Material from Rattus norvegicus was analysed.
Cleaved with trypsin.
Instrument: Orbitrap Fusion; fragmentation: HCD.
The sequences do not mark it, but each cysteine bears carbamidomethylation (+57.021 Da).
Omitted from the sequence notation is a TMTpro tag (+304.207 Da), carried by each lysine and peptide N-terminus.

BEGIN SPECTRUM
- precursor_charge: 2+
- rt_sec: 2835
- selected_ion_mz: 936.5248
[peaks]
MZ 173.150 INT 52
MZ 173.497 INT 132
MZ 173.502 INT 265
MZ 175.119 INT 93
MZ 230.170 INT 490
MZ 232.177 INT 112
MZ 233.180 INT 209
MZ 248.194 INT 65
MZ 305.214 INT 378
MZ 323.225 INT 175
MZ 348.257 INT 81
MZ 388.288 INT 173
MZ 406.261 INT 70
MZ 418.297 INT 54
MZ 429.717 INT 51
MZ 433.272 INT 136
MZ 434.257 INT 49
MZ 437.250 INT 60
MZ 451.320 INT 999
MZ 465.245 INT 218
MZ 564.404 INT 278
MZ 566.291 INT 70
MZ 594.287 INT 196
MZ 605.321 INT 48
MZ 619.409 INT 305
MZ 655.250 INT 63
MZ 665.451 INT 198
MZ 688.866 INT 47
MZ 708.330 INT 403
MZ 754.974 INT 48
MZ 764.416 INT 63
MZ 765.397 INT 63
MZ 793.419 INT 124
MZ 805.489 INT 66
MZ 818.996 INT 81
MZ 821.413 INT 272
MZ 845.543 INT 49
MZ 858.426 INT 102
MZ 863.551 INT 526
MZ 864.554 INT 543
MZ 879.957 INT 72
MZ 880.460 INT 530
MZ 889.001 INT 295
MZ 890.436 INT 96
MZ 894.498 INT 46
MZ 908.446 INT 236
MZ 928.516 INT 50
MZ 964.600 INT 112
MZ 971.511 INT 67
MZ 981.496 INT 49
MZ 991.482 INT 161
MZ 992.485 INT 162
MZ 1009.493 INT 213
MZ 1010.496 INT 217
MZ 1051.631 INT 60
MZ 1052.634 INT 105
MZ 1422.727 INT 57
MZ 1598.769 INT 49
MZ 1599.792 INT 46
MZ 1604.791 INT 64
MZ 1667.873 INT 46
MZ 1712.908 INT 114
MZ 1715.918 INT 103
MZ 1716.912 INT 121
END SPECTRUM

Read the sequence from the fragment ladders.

The 2+ precursor at m/z 936.5248 corresponds to a neutral mass of 1871.035 Da.

Here is the y series, read from the C-terminus and starting from water plus a proton (19.018):
y1 451.320: +432.302 = K(+304.21)
y2 564.404: +113.084 = L/I
y3 665.451: +101.047 = T
y5 863.551: +198.100 = maybe P + T; order not shown
y6 964.600: +101.049 = T
y7 1051.631: +87.031 = S
Interval from the last y ion to the full peptide (MH+): 820.41 = an unassigned stretch

b ladder as read from the N-terminus, with a proton (1.007) as the base:
b1 465.245: +464.238 = C(+57.02) with the terminal +304.21
b2 594.287: +129.042 = E
b3 708.330: +114.043 = N
b4 821.413: +113.083 = L/I
b5 908.446: +87.033 = S
b6 1009.493: +101.047 = T

These singly charged ions give only part of the sequence: CENLST<198.100>TLK. Any L could be I.

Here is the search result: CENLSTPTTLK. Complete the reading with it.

PT weighs 198.100, for the gap of 198.100.
The peptide's calculated mass is 1871.032 Da.

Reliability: firm
Fragment ions:
- 451.320: y1
- 864.554: y5 isotope
- 863.551: y5
- 708.330: b3
- 305.214: cleaved tag
- 564.404: y2
- 821.413: b4
- 908.446: b5
- 465.245: b1
- 1010.496: b6 isotope
- 1009.493: b6
- 665.451: y3
- 594.287: b2
- 992.485: b6-H2O isotope
- 991.482: b6-H2O
- 793.419: a4
- 964.600: y6
- 890.436: b5-H2O
- 566.291: a2
- 437.250: a1
- 1051.631: y7
- 845.543: y5-H2O
- 981.496: a6